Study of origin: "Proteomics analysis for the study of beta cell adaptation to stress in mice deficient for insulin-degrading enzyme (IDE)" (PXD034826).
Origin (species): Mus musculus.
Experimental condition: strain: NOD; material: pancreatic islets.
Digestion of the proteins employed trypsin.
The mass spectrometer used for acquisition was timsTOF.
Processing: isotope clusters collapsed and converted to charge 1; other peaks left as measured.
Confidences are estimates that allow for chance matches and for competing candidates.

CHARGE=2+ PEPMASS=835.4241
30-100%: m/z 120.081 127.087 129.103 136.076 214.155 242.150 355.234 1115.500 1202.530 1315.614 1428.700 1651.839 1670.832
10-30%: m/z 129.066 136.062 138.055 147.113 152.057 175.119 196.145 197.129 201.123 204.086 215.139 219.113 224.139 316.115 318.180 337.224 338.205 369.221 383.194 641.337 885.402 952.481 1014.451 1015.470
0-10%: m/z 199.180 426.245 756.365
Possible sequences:
- QILLSTEEDSGAGPPR | 99%
Chemical formula: C70H116N20O27 | Share of listed intensity explained: 57% | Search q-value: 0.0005 | Protein's organism: Mus musculus | Order not fixed by the main ion series: Q1-I2, S10-A12
Identified fragments: y12 (1202.530), a2 (214.155), b2 (242.150), y14 (1428.700), y13 (1315.614), y11 (1115.500), b3 (355.234), internal LS (201.123), y7 (641.337), b3-H2O (337.224), y9 (885.402), b3-NH3 (338.205), b2-H2O (224.139), y10 (1014.451), y1 (175.119), internal GA (129.066), y3 (369.221), y4 (426.245), y8 (756.365)